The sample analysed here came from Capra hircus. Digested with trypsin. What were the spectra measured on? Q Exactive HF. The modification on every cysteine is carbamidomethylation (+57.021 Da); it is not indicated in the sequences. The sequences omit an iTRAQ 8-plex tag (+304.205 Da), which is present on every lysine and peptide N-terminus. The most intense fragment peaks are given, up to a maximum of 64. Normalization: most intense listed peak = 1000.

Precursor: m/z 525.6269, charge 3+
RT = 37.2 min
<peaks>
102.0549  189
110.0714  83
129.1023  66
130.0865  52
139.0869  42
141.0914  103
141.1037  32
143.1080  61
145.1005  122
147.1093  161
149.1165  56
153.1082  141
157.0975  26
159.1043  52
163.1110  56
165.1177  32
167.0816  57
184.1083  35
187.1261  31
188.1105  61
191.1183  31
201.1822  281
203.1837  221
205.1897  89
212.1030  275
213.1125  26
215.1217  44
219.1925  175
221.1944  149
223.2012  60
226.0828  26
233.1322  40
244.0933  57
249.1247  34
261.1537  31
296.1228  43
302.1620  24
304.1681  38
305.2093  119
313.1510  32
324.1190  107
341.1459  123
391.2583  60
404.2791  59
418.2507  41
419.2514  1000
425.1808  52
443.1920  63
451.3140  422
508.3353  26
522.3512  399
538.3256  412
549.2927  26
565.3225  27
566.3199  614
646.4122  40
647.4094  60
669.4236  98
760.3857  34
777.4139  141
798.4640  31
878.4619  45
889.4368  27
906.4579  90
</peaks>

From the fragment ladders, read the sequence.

The 3+ precursor at m/z 525.6269 corresponds to a neutral mass of 1573.859 Da.

Start at 19.018 (water plus a proton) and follow the y series from the C-terminus:
y1 451.3140: +432.2962 = K(+304.21)
y2 522.3512: +71.0372 = A
y3 669.4236: +147.0724 = F
y4 798.4640: +129.0404 = E
Taking the last y ion from MH+ leaves 776.40 = a gap, not read here

From the N-terminus, the b series, with one proton (1.007) as its origin:
b1 419.2514: +418.2441 = N with the terminal +304.21
b2 566.3199: +147.0685 = F
b4 777.4139: +211.0940 = a gap, perhaps N + P
b5 906.4579: +129.0440 = E
Last b ion to whole peptide (MH+, less water): 650.40 = a gap, not read here

Combined: NF<211.0940>EFAK. These steps give only the mass of each gap.

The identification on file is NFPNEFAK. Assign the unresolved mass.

PN accounts for the 211.0940 gap (calc. 211.096).
Its calculated mass is 1573.871 Da, and the precursor gives 1573.859.

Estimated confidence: 99%
Identified fragments: 102.05 (imm. E); 184.11 (int. PN-CO); 212.10 (int. PN); 226.08 (int. NE-H2O); 244.09 (int. NE); 305.21 (whole tag); 341.15 (int. PNE); 391.26 (a1); 419.25 (b1); 451.31 (y1); 522.35 (y2); 538.33 (a2); 549.29 (b2-NH3); 566.32 (b2); 669.42 (y3); 760.39 (b4-NH3); 777.41 (b4); 798.46 (y4); 878.46 (a5); 889.44 (b5-NH3); 906.46 (b5)